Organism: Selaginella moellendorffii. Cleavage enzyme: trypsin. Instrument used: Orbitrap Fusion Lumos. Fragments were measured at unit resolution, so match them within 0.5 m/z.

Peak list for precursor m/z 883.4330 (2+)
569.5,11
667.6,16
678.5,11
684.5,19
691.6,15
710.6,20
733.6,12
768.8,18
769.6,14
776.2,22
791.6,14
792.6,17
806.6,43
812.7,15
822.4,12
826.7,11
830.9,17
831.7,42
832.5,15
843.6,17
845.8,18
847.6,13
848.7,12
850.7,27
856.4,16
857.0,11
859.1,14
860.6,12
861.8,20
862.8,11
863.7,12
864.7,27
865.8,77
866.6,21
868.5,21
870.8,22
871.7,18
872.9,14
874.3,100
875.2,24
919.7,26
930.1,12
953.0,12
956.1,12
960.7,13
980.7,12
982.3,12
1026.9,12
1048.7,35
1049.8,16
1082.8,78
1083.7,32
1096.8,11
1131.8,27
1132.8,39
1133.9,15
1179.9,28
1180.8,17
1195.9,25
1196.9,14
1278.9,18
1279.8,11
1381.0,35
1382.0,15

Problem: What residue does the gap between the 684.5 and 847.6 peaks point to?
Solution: Taking the difference yields 163.1, in agreement with tyrosine (Y), residue mass 163.1.

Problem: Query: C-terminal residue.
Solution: Lysine, K.

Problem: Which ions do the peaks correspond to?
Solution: 691.6 (y7+), 806.6 (y8+ +D), 919.7 (y9+ +I), 1082.8 (y10+ +Y), 1195.9 (y11+ +I), 1381.0 (y13+ +GQ), 684.5 (b7+), 847.6 (b8+ +Y), 960.7 (b9+ +I), 1132.8 (b11+ +DG), 667.6 (b7-NH3+), 874.3 (p-H2O++), 1083.7 (y10+ iso1), 1133.9 (b11+ iso1), 1196.9 (y11+ iso1), 1382.0 (y13+ iso1)

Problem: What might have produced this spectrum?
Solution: DNGVGQIYIDGELSASK
Confidence in the match: 99%
Also possible: none close

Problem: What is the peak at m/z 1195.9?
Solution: m/z 1195.9 is y11+: the last 11 residues (IYIDGELSASK), charge 1+.

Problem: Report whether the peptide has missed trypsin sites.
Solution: There are none.